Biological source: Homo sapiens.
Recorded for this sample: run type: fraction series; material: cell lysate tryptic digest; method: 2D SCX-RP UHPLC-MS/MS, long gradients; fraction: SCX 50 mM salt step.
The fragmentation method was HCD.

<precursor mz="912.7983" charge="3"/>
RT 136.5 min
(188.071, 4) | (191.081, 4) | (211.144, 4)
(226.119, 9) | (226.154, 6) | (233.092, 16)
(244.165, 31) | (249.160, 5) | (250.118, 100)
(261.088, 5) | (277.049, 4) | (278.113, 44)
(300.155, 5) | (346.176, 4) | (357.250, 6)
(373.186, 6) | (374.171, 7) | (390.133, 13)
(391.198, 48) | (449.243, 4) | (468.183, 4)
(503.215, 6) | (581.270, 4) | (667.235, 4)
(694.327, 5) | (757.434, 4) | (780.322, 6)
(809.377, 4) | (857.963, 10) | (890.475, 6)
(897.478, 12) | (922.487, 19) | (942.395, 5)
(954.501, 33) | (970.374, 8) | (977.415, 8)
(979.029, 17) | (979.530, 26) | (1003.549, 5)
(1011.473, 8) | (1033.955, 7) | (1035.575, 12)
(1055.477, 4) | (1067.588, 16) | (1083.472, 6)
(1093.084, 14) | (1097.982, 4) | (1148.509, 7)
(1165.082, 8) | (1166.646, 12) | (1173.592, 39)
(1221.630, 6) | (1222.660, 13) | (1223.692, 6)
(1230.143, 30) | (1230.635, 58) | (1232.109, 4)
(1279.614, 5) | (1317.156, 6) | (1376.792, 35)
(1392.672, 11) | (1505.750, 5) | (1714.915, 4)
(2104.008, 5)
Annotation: {"y2 +PK": 244.165, "y3 +L": 357.250, "y8": 897.478, "y8++": 449.243, "y9 +G": 954.501, "y10 +L": 1067.588, "y11 +V": 1166.646, "y13 +PI": 1376.792, "y14++ +H": 757.434, "y16 +SN": 1714.915, "y16++": 857.963, "y17++ +E": 922.487, "y18++ +I": 979.029, "y19++ +L": 1035.575, "y20++ +D": 1093.084, "b2 +NY": 278.113, "b3 +L": 391.198, "y2-H2O": 226.154, "b2-NH3": 261.088, "b3-H2O": 373.186, "b3-NH3": 374.171, "a2": 250.118, "internal-PI": 211.144, "internal-ESNH": 468.183, "y18++ iso1": 979.530}
Leading candidate: NYLC[+57.0215]DLIESNHPIVLGPNNTNLPK via the M+1 peak, 0.90
Cleavages seen: 15 of 23; Taxon: Homo sapiens; Precursor neutral mass: 2735.373 Da (M+1 peak)